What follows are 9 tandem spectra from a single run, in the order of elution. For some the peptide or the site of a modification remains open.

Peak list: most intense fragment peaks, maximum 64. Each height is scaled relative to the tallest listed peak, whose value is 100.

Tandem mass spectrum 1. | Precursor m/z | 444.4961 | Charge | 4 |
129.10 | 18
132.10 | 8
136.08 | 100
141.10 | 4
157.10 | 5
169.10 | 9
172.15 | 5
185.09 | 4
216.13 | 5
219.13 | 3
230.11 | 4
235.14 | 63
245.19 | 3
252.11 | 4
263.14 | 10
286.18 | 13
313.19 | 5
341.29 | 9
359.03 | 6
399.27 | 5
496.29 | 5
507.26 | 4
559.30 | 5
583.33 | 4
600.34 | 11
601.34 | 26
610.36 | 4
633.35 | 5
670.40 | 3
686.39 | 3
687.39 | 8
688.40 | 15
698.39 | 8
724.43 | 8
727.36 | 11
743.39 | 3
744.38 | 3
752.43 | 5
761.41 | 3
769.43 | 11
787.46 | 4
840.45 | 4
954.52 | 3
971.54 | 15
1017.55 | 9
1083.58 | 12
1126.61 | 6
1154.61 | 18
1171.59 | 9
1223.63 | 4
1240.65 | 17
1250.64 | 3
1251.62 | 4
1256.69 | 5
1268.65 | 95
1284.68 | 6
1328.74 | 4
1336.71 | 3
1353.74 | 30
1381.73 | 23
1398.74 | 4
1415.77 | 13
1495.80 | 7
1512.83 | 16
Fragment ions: y1 132.10, imm. Y 136.08, a2 235.14, y2 245.19, b2 263.14, internal-PSK 313.19, y4 496.29, y14³⁺ 559.30, y5 633.35, internal-PLQHHN 727.36, y6-NH3 744.38, y6 761.41, y8-NH3 954.52, y8 971.54, y11 1328.74, y12 1415.77, y13-NH3 1495.80, y13 1512.83
Assignment: VYPSKTQPLQHHNLL (prob. 99%)
Modified residues: none | Error: +1.5 ppm | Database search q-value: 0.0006 | Precursor neutral mass: 1773.955 Da

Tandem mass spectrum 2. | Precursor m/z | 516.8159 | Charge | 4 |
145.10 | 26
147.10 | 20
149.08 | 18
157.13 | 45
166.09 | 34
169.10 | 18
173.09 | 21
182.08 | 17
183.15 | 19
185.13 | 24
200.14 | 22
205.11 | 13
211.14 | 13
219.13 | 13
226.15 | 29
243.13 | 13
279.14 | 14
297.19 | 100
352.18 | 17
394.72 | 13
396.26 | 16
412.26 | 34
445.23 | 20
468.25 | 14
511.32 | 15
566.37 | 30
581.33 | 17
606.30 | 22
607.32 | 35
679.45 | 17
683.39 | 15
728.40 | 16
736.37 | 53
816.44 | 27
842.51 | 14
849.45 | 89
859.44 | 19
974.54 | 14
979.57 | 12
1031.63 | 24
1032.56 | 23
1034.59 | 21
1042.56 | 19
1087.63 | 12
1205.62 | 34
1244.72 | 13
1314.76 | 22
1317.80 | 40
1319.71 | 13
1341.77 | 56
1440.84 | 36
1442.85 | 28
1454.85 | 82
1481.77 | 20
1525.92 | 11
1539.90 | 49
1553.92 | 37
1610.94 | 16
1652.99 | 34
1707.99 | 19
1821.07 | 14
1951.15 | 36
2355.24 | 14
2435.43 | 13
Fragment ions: a2 183.15, b2 211.14, y2-H2O 226.15, y3-H2O 297.19, b4 396.26, y4 412.26, y5 511.32, b6 566.37, b7 679.45, b8 842.51, b12 1317.80, b13 1454.85, a14 1525.92, b14 1553.92, b15 1652.99, y16-H2O 1707.99, b17 1821.07, y18 1951.15
Assignment: LPKGAVLYKTFVHVVPAKP (prob. 99%)
Modified residues: none | Error: +2.4 ppm | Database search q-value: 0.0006 | Protein match: Large ribosomal subunit protein bL27m (MRPL27, Q9P0M9) | Residues: 120-138 | Precursor neutral mass: 2063.234 Da
Further peaks fit a co-eluting peptide: TAMFIASKY, 2+, precursor 516.27. Ions: b2 173.09, y1 182.08, y4 468.25, y5 581.33, y6 728.40, y7 859.44

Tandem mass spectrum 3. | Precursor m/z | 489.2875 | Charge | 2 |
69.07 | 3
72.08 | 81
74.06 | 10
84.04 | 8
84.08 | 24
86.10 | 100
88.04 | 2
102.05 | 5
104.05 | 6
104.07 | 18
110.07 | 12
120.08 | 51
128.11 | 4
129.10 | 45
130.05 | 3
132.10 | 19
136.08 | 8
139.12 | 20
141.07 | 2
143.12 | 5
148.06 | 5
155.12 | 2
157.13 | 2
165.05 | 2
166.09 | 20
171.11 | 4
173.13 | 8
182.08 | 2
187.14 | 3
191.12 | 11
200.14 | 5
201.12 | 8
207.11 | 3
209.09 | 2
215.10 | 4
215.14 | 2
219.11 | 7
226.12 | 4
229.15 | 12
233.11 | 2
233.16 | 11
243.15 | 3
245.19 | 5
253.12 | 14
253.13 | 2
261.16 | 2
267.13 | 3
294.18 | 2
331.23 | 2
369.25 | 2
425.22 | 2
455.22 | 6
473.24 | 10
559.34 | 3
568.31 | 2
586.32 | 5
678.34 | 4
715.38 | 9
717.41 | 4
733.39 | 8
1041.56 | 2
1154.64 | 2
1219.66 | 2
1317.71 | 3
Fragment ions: imm. V 72.08, imm. T 74.06, imm. E-H2O 84.04, imm. K-NH3 84.08, imm. L/I 86.10, imm. E 102.05, imm. F 120.08, y1 132.10, internal-TV-CO 173.13, a2 191.12, internal-AK 200.14, internal-TV 201.12, b2 219.11, y3 331.23, y5 559.34
Assignment: FATVVEAKL (prob. 45%); FIGTLNSLL (prob. 20%)
Another sequence also explains some of the peaks.
Precursor neutral mass: 976.560 Da

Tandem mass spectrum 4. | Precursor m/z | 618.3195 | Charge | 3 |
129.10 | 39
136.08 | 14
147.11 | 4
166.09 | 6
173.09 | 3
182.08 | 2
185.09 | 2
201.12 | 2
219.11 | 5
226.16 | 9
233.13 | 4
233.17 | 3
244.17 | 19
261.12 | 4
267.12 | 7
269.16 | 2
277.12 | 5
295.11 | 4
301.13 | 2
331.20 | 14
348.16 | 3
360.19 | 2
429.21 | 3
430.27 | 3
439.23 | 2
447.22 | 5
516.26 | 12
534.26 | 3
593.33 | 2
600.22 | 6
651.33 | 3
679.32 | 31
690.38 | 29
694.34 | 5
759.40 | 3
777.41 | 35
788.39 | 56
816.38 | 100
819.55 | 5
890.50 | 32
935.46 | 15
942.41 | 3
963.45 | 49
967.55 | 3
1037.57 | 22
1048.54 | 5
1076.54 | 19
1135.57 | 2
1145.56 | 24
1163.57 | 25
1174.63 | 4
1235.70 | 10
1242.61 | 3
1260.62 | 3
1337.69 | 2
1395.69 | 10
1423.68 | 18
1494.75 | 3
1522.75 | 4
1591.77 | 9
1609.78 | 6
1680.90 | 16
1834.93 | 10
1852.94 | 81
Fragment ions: y1-H2O 129.10, imm. Y 136.08, y1 147.11, internal-SP 185.09, internal-LS 201.12, y2-H2O 226.16, internal-PY-CO 233.13, y2 244.17, internal-PY 261.12, internal-YH 301.13, y3 331.20, internal-SPY 348.16, internal-PYV 360.19, y4 430.27, internal-SPYV 447.22, b4 516.26, y5 593.33, a5 651.33, b5 679.32, y6 690.38, y7-H2O 759.40, y7 777.41, a6 788.39, b6 816.38, y8 890.50, a7 935.46, b7 963.45, y9 1037.57, a8 1048.54, b8 1076.54, a9 1135.57, b9-H2O 1145.56, b9 1163.57, y10 1174.63, b10-H2O 1242.61, b10 1260.62, y11 1337.69, a11 1395.69, b11 1423.68, a12 1494.75, b12 1522.75, b13-H2O 1591.77, b13 1609.78, precursor 1852.94
Assignment: MRVEYHFLSPYVSPK (prob. 99%)
Modified residues: none | Error: +1.3 ppm | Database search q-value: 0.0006 | Protein match: Transferrin receptor protein 1 (TFRC, P02786) | Residues: 679-693 | Precursor neutral mass: 1851.937 Da

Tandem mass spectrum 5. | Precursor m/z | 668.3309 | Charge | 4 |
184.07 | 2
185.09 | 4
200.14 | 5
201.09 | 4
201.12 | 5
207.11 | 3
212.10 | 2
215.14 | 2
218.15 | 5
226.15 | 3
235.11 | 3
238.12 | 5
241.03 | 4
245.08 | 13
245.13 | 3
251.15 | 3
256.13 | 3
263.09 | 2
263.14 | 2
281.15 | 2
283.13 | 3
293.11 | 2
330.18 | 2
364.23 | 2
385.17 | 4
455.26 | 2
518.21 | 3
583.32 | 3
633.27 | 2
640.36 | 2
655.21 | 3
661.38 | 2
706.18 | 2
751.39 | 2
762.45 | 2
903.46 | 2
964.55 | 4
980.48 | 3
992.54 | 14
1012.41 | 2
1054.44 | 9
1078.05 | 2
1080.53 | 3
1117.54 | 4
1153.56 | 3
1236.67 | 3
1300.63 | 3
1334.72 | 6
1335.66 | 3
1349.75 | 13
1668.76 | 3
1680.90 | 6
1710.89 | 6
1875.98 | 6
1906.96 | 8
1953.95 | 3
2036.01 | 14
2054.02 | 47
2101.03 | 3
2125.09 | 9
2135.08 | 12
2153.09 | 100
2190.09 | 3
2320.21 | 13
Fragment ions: internal-PS 185.09, internal-AE 201.09, internal-SF-CO 207.11, internal-LT 215.14, internal-SF 235.11, internal-PSA-H2O 238.12, y2-H2O 245.08, internal-PSA 256.13, y2 263.09, internal-PSAE 385.17, y5 518.21, b5 583.32, b14²⁺ 903.46, b8 980.48, b9 1117.54, precursor²⁺ 1335.66, b15 1906.96, b16-H2O 2036.01, b16 2054.02, a17 2125.09, b17-H2O 2135.08, b17 2153.09
Assignment: LPRTDYSFHKFHYLTFVPSAED (prob. 90%)
Modified residues: none | Error: +1.1 ppm | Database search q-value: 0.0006 | Protein match: HLA class II histocompatibility antigen, DP alpha 1 chain (HLA-DPA1, P20036) | Residues: 169-190 | Precursor neutral mass: 2669.294 Da

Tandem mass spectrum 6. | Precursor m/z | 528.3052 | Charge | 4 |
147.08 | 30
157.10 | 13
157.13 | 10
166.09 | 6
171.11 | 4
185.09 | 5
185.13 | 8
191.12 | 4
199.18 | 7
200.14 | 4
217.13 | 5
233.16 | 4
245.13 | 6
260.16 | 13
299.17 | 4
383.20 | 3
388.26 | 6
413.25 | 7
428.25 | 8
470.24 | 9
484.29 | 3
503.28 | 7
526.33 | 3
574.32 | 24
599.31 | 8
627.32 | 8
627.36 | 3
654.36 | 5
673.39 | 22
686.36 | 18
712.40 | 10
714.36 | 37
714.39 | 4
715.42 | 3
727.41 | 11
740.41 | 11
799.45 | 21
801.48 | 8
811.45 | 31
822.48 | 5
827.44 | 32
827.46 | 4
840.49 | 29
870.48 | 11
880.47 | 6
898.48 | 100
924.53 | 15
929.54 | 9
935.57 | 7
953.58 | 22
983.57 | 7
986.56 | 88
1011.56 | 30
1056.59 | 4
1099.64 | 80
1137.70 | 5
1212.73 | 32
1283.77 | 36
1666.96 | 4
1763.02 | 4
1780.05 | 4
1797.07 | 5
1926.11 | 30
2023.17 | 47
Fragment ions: y1 147.08, a2 157.10, internal-LA-CO 157.13, internal-LG 171.11, b2 185.09, internal-LA 185.13, internal-AK 200.14, internal-PF-CO 217.13, internal-PF 245.13, y2 260.16, internal-LGGA 299.17, internal-PER 383.20, y3 388.26, y8-NH3²⁺ 428.25, b4 470.24, y4 503.28, y5 574.32, internal-PERPF 627.32, y6 673.39, a6 686.36, b6 714.36, internal-PERPFL 740.41, a7 799.45, y7 801.48, b7 827.44, a8 870.48, b8-H2O 880.47, b8 898.48, y9 929.54, a9 983.57, y10 986.56, b9 1011.56, y11 1099.64, y12 1212.73, y13 1283.77, y17-NH3 1780.05, y17 1797.07, y18 1926.11, y19 2023.17
Assignment: SPERPFLAILGGAKVADKIQ (prob. 99%)
Modified residues: none | Error: -1.4 ppm | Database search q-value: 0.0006 | Protein match: Phosphoglycerate kinase 1 (PGK1, P00558) | Residues: 203-222 | Precursor neutral mass: 2109.192 Da

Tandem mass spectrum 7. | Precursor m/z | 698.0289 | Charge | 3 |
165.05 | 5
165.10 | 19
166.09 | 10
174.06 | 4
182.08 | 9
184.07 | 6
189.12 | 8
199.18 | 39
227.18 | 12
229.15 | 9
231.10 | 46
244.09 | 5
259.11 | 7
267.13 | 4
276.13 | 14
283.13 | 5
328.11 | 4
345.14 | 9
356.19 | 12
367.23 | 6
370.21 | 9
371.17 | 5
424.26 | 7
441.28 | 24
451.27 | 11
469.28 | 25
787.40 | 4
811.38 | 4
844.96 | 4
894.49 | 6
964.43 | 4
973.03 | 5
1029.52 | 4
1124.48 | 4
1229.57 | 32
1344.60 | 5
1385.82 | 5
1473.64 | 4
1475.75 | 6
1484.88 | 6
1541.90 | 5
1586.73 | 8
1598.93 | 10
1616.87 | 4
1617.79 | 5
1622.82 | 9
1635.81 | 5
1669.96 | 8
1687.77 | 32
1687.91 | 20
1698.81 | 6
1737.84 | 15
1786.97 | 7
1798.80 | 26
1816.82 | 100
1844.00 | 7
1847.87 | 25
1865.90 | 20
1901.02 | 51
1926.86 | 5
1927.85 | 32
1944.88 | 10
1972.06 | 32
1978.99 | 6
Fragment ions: a2 199.18, b2 227.18, y2 231.10, y3-NH3 328.11, y3 345.14, y7 787.40, y9 1029.52, y13 1475.75, y14 1622.82, y15 1737.84, y16 1865.90, y17 1978.99
Assignment: LLQDFFNGKELNKSINPD (prob. 99%)
Modified residues: none | Error: +0.6 ppm | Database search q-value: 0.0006 | Precursor neutral mass: 2091.065 Da

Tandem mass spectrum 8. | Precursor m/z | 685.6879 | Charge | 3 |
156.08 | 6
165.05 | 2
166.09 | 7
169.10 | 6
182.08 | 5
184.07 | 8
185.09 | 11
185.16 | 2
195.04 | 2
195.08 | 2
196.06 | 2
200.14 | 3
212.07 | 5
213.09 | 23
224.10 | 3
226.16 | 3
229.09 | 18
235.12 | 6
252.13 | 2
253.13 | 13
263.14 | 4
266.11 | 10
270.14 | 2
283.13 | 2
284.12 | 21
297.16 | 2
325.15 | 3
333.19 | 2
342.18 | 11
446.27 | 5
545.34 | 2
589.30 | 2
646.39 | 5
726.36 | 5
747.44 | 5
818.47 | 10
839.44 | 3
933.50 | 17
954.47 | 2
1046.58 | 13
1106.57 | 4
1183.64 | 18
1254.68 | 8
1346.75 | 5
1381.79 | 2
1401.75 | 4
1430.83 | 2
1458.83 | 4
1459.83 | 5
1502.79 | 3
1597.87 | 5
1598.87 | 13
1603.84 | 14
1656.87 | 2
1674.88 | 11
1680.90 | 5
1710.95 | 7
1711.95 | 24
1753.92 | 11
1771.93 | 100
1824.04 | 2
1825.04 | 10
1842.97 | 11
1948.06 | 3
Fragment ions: internal-PA 169.10, a2 185.09, b2-H2O 195.08, b2 213.09, internal-PAT-H2O 252.13, b3-H2O 266.11, internal-PAT 270.14, b3 284.12, y3 333.19, y4 446.27, y5 545.34, internal-PATTFA 589.30, y6 646.39, y7 747.44, y8 818.47, y9 933.50, y10 1046.58, y11 1183.64, y12 1254.68, y13 1401.75, y14 1502.79, y15 1603.84, y16-H2O 1656.87, y16 1674.88, y17-H2O 1753.92, y17 1771.93, y18 1842.97
Assignment: DPAPATTFAHLDATTVLSRA (prob. 99%)
Modified residues: none | Error: -0.7 ppm | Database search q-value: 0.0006 | Protein match: ATP synthase F(1) complex subunit beta, mitochondrial (ATP5F1B, P06576) | Residues: 369-388 | Precursor neutral mass: 2054.042 Da
Further peaks fit a co-eluting peptide: NNILTDELFKRTIQLPH, 3+, precursor 684.71. Ions: y1 156.08, b2 229.09, y2 253.13, b3 342.18, y11 1381.79, y13 1597.87, y14 1710.95, y15 1824.04

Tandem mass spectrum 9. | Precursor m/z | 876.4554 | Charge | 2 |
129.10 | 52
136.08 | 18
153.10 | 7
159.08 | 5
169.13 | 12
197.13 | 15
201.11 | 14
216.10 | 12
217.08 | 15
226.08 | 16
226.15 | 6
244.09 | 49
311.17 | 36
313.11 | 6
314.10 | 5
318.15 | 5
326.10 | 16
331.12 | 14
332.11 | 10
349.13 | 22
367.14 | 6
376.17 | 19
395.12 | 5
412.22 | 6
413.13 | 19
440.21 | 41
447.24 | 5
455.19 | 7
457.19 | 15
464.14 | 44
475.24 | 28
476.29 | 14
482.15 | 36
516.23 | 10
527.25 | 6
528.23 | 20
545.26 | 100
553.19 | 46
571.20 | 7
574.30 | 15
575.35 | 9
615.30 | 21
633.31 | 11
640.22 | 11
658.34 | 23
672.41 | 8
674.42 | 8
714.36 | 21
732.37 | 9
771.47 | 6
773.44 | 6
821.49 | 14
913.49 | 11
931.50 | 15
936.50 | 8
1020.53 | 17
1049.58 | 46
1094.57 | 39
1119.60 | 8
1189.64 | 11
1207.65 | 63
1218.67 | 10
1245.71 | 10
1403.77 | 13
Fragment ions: imm. Y 136.08, b2 159.08, internal-PV-CO 169.13, internal-PV 197.13, internal-NE-CO 216.10, y2-H2O 217.08, internal-NE-H2O 226.08, internal-NE 244.09, internal-PVN 311.17, y3-H2O 331.12, y3-NH3 332.11, y3 349.13, internal-PMF 376.17, internal-PVNE 440.21, internal-PMFV 475.24, internal-KAYL 476.29, b5-H2O 516.23, y5-H2O 527.25, y5-NH3 528.23, y5 545.26, internal-PMFVV 574.30, b6-H2O 615.30, b6 633.31, y6 658.34, b7-H2O 714.36, b7 732.37, b9-H2O 913.49, b9 931.50, y9 1020.53, b10 1094.57, y10 1119.60, b11-H2O 1189.64, b11 1207.65, y11 1218.67, b13 1403.77
Assignment: GTPMFVVKAYLPVNES (prob. 99%)
Modified residues: none | Error: -0.1 ppm | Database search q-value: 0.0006 | Protein match: Elongation factor 2 (EEF2, P13639) | Residues: 778-793 | Precursor neutral mass: 1750.896 Da

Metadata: Species listed for the study: Homo sapiens and Human immunodeficiency virus 1. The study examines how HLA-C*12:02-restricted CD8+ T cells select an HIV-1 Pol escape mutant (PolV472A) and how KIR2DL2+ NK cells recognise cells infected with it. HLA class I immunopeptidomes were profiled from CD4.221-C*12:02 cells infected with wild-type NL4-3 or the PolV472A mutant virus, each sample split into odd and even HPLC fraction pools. Digestion: none; peptides measured without protease treatment. The spectra were recorded on Q Exactive HF.